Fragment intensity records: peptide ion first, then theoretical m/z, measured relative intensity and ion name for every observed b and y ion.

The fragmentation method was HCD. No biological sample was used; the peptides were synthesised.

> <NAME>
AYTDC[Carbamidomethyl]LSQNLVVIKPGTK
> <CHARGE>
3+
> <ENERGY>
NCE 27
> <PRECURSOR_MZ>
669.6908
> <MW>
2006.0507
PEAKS
147.1128 <3> y1
235.1077 <42> b2
248.1605 <1> y2
336.1554 <12> b3
371.7447 <9> y7(2+)
402.2347 <32> y4
421.2789 <8> y8(2+)
451.1823 <4> b4
477.8210 <1> y9(2+)
530.3297 <21> y5
534.8424 <4> y10(2+)
598.8717 <5> y11(2+)
611.2130 <3> b5
642.3877 <37> y12(2+)
643.4138 <24> y6
698.9297 <22> y13(2+)
724.2971 <4> b6
742.4822 <50> y7
778.9451 <37> y14(2+)
803.4189 <4> b14(2+)
811.3291 <1> b7
836.4586 <44> y15(2+)
841.5505 <31> y8
886.9824 <100> y16(2+)
939.3876 <2> b8
954.6346 <5> y9
968.5140 <2> y17(2+)
1053.4305 <5> b9
1068.6776 <7> y10
1166.5146 <3> b10
1196.7361 <2> y11
1283.7682 <4> y12
1396.8522 <1> y13

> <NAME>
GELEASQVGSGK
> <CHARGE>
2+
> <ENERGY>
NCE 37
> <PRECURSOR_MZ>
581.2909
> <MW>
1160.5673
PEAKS
147.1128 <16> y1
187.0713 <96> b2
204.1343 <33> y2
291.1663 <22> y3
300.1554 <25> b3
348.1878 <97> y4
429.1980 <7> b4
447.2562 <66> y5
575.3148 <16> y6
662.3468 <65> y7
733.3839 <100> y8
862.4265 <77> y9
975.5106 <15> y10

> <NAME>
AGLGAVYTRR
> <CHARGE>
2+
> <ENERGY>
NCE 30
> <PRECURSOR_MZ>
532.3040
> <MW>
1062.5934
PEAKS
129.0659 <4> b2
175.1190 <100> y1
242.1499 <24> b3
299.1714 <26> b4
331.2201 <4> y2
347.7034 <14> y5(2+)
370.2085 <33> b5
383.2219 <8> y6(2+)
411.7327 <41> y7(2+)
432.2677 <9> y3
468.2747 <52> y8(2+)
469.2769 <15> b6
496.7854 <43> y9(2+)
595.3311 <32> y4
632.3402 <3> b7
694.3995 <26> y5
765.4366 <12> y6
822.4581 <35> y7
889.4890 <47> b9

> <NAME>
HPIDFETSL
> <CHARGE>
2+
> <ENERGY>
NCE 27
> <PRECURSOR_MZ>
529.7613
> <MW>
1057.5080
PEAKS
132.1019 <99> y1
219.1339 <100> y2
235.1190 <18> b2
463.2299 <14> b4
610.2984 <33> b5
739.3409 <73> b6
840.3887 <50> b7
927.4207 <36> b8

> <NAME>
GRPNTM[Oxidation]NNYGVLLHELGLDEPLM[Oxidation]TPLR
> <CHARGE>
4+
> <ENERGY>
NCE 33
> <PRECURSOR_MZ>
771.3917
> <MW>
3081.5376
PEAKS
175.1190 <14> y1
214.1299 <11> b2
288.2030 <4> y2
317.1731 <2> y5(2+)
337.1580 <3> b6(2+)
373.7151 <5> y6(2+)
385.2558 <35> y3
394.1794 <3> b7(2+)
422.2415 <100> y7(2+)
425.2256 <4> b4
451.2009 <13> b8(2+)
486.3035 <42> y4
526.2732 <12> b5
532.7325 <19> b9(2+)
561.2433 <7> b10(2+)
610.7775 <7> b11(2+)
633.3389 <65> y5
667.3195 <5> b12(2+)
673.3086 <9> b6
723.8616 <4> b13(2+)
746.4229 <30> y6
787.3516 <5> b7
792.3910 <12> b14(2+)
818.9218 <7> y14(2+)
843.4757 <69> y7
856.9123 <22> b15(2+)
875.4638 <3> y15(2+)
901.3945 <14> b8
913.4543 <15> b16(2+)
941.9651 <22> b17(2+)
972.5182 <11> y8
998.5071 <8> b18(2+)
1010.0508 <5> y18(2+)
1056.0205 <26> b19(2+)
1087.5452 <9> y9
1091.5825 <4> y19(2+)
1120.5419 <31> b20(2+)
1220.5477 <5> b11
1257.6508 <6> y11
1333.6317 <4> b12
1370.7349 <3> y12
1446.7158 <6> b13

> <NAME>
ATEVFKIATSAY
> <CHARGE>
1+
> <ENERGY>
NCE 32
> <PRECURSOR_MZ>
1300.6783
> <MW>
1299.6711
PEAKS
302.1347 <53> b3
401.2031 <71> b4
548.2715 <42> b5
676.3665 <18> b6
753.4141 <24> y7
789.4505 <100> b7
860.4876 <55> b8
900.4825 <15> y8

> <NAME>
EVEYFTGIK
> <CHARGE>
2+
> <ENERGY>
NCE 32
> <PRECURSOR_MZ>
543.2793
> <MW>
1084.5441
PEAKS
147.1128 <22> y1
229.1183 <20> b2
260.1969 <8> y2
283.1708 <4> y5(2+)
317.2183 <39> y3
358.1609 <4> b3
364.7025 <3> y6(2+)
418.2660 <68> y4
565.3344 <94> y5
728.3978 <90> y6
857.4404 <100> y7
956.5088 <3> y8

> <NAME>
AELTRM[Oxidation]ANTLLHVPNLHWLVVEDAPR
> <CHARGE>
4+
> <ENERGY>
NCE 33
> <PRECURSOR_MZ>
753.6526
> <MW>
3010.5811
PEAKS
175.1190 <19> y1
201.0870 <17> b2
272.1717 <30> y2
343.2088 <65> y3
458.2358 <26> y4
502.7451 <24> b9(2+)
559.2872 <6> b10(2+)
587.2784 <32> y5
594.6530 <10> y15(3+)
611.3224 <16> y10(2+)
643.3439 <40> b17(3+)
667.8644 <7> y11(2+)
684.3586 <70> b12(2+)
686.3468 <81> y6
705.3703 <30> b18(3+)
724.8859 <7> y12(2+)
733.8928 <43> b13(2+)
743.0650 <25> b19(3+)
773.4122 <88> y13(2+)
776.0878 <7> b20(3+)
785.4152 <100> y7
822.9465 <24> y14(2+)
839.4407 <26> b15(2+)
891.4759 <29> y15(2+)
895.9827 <54> b16(2+)
898.4993 <87> y8
903.4353 <61> b8
964.5122 <47> b17(2+)
1004.4830 <14> b9
1084.5786 <46> y9
1117.5670 <16> b10
1230.6511 <35> b11
1466.7784 <8> b13
1545.8173 <13> y13

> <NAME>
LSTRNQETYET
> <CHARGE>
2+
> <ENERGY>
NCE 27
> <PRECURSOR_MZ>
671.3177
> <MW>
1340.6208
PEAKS
120.0655 <21> y1
201.1234 <11> b2
249.1081 <27> y2
302.1711 <1> b3
350.6905 <2> b6(2+)
412.1714 <12> y3
415.2118 <10> b7(2+)
458.2722 <8> b4
465.7356 <38> b8(2+)
513.2191 <5> y4
520.7358 <3> y8(2+)
547.2673 <31> b9(2+)
571.2596 <1> y9(2+)
572.3151 <6> b5
611.7886 <53> b10(2+)
642.2617 <1> y5
700.3737 <20> b6
829.4163 <59> b7
930.4639 <100> b8
1040.4644 <2> y8
1093.5272 <96> b9
1141.5120 <5> y9
1222.5698 <23> b10
1228.5441 <4> y10

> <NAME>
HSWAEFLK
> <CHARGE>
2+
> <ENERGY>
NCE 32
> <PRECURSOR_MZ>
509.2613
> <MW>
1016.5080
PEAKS
147.1128 <100> y1
225.0982 <100> b2
260.1969 <41> y2
306.1323 <4> b5(2+)
379.6665 <1> b6(2+)
407.2653 <40> y3
411.1775 <16> b3
436.2085 <1> b7(2+)
482.2146 <17> b4
536.3079 <15> y4
607.3450 <23> y5
611.2573 <73> b5
758.3256 <71> b6
793.4243 <55> y6
871.4097 <17> b7
880.4564 <90> y7

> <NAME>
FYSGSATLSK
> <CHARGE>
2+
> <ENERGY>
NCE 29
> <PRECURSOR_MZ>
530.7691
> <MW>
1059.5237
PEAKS
147.1128 <1> y1
234.1448 <5> y2
311.1390 <16> b2
347.2289 <5> y3
375.7032 <1> y8(2+)
398.1711 <2> b3
448.2766 <3> y4
455.1925 <1> b4
457.2349 <1> y9(2+)
519.3137 <2> y5
606.3457 <4> y6
663.3672 <15> y7
750.3992 <100> y8
913.4625 <14> y9

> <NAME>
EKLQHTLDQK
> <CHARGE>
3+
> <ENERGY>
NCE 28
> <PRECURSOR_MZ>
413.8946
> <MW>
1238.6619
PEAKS
147.1128 <27> y1
258.1448 <100> b2
275.1714 <64> y2
302.6687 <3> y5(2+)
318.6768 <6> b5(2+)
369.2007 <4> b6(2+)
371.1981 <16> y6(2+)
390.1983 <30> y3
435.2274 <9> y7(2+)
483.2562 <30> b8(2+)
491.7694 <33> y8(2+)
499.2875 <2> b4
503.2824 <28> y4
547.2855 <9> b9(2+)
555.8170 <9> y9(2+)
604.3301 <42> y5
636.3464 <6> b5
741.3890 <25> y6
869.4476 <2> y7

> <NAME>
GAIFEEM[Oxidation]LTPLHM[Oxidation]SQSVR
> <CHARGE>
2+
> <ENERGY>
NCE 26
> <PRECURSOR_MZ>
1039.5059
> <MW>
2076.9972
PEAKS
175.1190 <18> y1
242.1499 <15> b3
576.3100 <22> y5
716.3578 <12> y12(2+)
794.3389 <13> b7
860.4043 <24> y7
907.4230 <20> b8
918.9346 <21> y15(2+)
975.4766 <45> y16(2+)
1070.5411 <100> y9
1171.5889 <45> y10
1284.6729 <11> y11
1355.6664 <11> b12